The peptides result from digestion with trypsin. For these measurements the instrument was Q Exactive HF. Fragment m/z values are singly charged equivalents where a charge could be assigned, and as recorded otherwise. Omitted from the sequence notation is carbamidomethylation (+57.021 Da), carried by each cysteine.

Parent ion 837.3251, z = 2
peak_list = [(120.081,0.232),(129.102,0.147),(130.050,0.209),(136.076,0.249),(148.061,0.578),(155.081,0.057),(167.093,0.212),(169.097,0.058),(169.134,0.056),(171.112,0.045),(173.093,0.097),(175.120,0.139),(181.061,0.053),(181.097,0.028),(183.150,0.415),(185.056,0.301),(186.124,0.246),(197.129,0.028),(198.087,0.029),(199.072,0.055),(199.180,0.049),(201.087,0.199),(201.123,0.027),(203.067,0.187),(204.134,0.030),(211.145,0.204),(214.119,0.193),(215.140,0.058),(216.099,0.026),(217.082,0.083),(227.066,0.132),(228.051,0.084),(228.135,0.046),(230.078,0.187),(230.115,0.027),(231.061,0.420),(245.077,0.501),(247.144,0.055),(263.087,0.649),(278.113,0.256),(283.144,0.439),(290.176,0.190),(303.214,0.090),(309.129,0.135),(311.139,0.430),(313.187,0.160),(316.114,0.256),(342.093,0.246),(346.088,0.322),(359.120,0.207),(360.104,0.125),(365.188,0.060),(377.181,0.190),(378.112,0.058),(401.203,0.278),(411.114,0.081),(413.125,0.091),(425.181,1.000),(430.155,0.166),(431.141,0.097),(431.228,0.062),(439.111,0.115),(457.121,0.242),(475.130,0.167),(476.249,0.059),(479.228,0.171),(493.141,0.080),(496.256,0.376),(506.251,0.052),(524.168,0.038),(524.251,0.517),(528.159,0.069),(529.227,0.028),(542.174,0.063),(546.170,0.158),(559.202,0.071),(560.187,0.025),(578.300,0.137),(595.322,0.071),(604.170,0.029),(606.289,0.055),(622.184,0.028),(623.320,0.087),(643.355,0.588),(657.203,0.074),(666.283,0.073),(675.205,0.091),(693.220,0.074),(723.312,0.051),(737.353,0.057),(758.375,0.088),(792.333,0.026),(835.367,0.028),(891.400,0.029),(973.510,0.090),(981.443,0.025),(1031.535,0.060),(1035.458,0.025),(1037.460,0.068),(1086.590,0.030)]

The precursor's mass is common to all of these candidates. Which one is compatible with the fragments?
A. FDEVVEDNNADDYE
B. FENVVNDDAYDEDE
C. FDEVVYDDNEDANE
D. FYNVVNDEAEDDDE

The answer is D. A count of matched b and y ions gives 1 for A, 2 for B, 1 for C and 10 for D.

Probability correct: 0.99
Identified fragments: immonium F (120.081), y1-H2O (130.050), immonium Y (136.076), y1 (148.061), y2-H2O (245.077), y2 (263.087), a2 (283.144), b2 (311.139), NVV internal (313.187), DEA internal (316.114), DDD internal (346.088), NDE internal (359.120), y3-H2O (360.104), YNV internal (377.181), y3 (378.112), b3 (425.181), NDEA internal (430.155), AEDD internal (431.141), y4-H2O (475.130), YNVV internal (476.249), y4 (493.141), a4 (496.256), b4 (524.251), a5 (595.322), y5-H2O (604.170), b5-NH3 (606.289), y5 (622.184), b5 (623.320), y6-H2O (675.205), y6 (693.220), b7-NH3 (835.367)